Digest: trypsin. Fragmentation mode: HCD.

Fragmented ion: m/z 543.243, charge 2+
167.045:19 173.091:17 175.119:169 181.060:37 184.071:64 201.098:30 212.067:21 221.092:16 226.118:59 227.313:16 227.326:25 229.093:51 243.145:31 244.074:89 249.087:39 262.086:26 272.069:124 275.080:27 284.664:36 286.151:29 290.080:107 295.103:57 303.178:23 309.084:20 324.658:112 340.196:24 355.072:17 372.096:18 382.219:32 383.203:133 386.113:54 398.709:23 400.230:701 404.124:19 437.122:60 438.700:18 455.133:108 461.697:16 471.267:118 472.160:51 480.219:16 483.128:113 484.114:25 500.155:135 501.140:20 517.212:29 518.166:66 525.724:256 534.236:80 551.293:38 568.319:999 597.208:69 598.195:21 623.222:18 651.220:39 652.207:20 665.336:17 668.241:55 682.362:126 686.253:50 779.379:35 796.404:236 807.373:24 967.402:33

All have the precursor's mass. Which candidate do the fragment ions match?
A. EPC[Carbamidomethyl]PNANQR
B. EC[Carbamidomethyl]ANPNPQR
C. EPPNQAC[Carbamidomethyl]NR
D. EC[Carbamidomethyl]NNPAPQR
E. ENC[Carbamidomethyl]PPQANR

EC[Carbamidomethyl]NNPAPQR, labeled D. The b and y ion matches total 2 for A, 7 for B, 1 for C, 13 for D and 3 for E.

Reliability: near certain
Ions assigned: y1 (175.119), y2 (303.178), y3 (400.230), y4 (471.267), y5 (568.319), y5 2+ (284.664), y6 (682.362), y7 (796.404), y7 2+ (398.709), b2 (290.080), b3 (404.124), b4 (518.166), b6 (686.253), y2-NH3 (286.151), y3-H2O (382.219), y3-NH3 (383.203), y5-NH3 (551.293), y6-NH3 (665.336), y7-NH3 (779.379), b2-H2O (272.069), b3-H2O (386.113), b4-H2O (500.155), b4-NH3 (501.140), b5-H2O (597.208), b5-NH3 (598.195), b6-H2O (668.241), a2 (262.086), parent-H2O 2+ (534.236), NN-CO internal (201.098), PQ internal (226.118), NN internal (229.093), C[Carbamidomethyl]N internal (275.080)